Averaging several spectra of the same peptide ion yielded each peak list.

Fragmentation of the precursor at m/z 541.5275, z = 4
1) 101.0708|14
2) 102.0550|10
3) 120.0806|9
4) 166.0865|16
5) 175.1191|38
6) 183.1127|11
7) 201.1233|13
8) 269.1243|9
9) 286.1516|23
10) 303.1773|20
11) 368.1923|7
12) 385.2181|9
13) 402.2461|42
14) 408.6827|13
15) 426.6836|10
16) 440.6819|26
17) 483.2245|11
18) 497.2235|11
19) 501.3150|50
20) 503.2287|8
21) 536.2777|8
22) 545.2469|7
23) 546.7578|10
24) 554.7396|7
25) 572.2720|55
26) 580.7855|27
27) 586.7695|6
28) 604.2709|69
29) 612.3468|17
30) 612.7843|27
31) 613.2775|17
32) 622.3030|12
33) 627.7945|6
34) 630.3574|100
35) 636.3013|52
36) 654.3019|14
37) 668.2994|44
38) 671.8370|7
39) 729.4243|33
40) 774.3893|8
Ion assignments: 101.0708 [imm(Q)]; 102.0550 [imm(E)]; 175.1191 [y1]; 183.1127 [b2-CH4SO]; 286.1516 [y2-NH3]; 303.1773 [y2]; 368.1923 [b4-CH4SO]; 385.2181 [y3-NH3]; 402.2461 [y3]; 501.3150 [y4]; 503.2287 [b5]; 612.3468 [y5-H2O]; 630.3574 [y5]; 729.4243 [y6]; 774.3893 [y13++]
Suggested sequence: VM[Oxidation]GQALPELVDQVVEVVQR, carrying a potassium ion in place of a proton (+37.956 Da) at an undetermined site, probability 99%
Protein match: UPF0250 protein YbeD (ybeD, P0A8J4) | Residues: 19-37 | Protein's organism: Escherichia coli

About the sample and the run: Sample origin: Escherichia coli. Fragmented using HCD.